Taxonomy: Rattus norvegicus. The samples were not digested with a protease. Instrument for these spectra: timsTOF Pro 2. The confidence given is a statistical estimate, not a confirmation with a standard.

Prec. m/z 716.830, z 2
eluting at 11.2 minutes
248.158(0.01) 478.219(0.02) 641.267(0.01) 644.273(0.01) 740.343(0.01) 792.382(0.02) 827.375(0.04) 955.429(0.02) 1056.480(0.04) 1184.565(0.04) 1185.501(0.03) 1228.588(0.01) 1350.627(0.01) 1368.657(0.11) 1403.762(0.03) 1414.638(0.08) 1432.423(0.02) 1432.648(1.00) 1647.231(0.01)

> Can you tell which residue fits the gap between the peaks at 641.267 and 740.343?
The residue matching the gap of 99.076 is valine (V), residue mass 99.068.

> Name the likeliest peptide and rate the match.
M(+15.99)TKTQSVYDDTK
Confidence in the match: almost certain, 99%

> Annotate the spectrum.
1432.65 = p+, 1184.57 = y10+, 827.38 = y7+, 1056.48 = y9+, 1185.50 = b10+, 478.22 = b4+, 792.38 = b7+, 955.43 = b8+, 740.34 = y6+, 641.27 = y5+, 248.16 = y2+

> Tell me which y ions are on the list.
y2, y5, y6, y7, y9 and y10.

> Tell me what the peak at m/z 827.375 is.
Ion: y7+. m/z: 827.375. Corresponds to the last 7 residues (SVYDDTK), charge 1+.